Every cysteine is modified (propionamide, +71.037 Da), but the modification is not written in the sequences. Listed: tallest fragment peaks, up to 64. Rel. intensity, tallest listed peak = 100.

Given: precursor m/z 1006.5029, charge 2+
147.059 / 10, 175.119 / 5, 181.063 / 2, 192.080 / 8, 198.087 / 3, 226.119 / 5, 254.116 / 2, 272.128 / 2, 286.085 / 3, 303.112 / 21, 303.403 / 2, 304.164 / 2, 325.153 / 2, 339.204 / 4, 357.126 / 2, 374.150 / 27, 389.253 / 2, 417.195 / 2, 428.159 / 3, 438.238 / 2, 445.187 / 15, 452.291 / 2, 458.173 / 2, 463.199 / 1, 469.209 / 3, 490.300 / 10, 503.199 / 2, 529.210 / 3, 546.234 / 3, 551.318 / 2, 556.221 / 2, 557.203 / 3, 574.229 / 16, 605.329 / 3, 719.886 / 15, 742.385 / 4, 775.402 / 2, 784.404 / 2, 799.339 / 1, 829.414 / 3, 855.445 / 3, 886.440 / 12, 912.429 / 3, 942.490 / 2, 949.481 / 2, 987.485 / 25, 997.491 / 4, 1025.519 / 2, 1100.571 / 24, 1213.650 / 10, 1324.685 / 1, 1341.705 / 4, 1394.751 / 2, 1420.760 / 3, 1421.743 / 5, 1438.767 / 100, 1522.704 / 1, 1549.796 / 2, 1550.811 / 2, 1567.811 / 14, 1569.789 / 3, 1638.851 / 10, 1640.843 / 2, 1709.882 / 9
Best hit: CQAAEPQIITGSHDTTIR - 99%
Mods: only the fixed ones | Monoisotopic mass: 2010.9793 Da | Mass error: +5.9 ppm | Cleavages seen: 15 of 17 | Precursor neutral mass: 2010.991 Da
Fragment ions:
  175.12 y1
  389.25 y3
  490.30 y4
  605.33 y5
  742.39 y6
  829.41 y7
  886.44 y8
  987.49 y9
  1100.57 y10
  1213.65 y11
  1341.71 y12
  1438.77 y13
  719.89 y13(2+)
  1567.81 y14
  784.40 y14(2+)
  1638.85 y15
  1709.88 y16
  855.45 y16(2+)
  303.11 b2
  374.15 b3
  445.19 b4
  574.23 b5
  799.34 b7
  912.43 b8
  1025.52 b9
  1522.70 b14
  1324.69 y12-17
  1420.76 y13-18
  1421.74 y13-17
  1549.80 y14-18
  775.40 y14-18(2+)
  286.09 b2-17
  357.13 b3-17
  428.16 b4-17
  556.22 b5-18
  557.20 b5-17
  147.06 a1
  417.20 a4
  546.23 a5
  997.49 precursor-18(2+)
  226.12 internal PQ
  339.20 internal PQI
  452.29 internal PQII
  1550.81 y14-18 isotope

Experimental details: Sample organism: Homo sapiens. Recorded for this sample: material: anti-Flag immunoprecipitate from whole-cell lysate; extract: Flag affinity pull-down, SDS-PAGE gel bands. Proteins were cut into peptides with trypsin. Data were collected with HCD fragmentation on Q Exactive HF.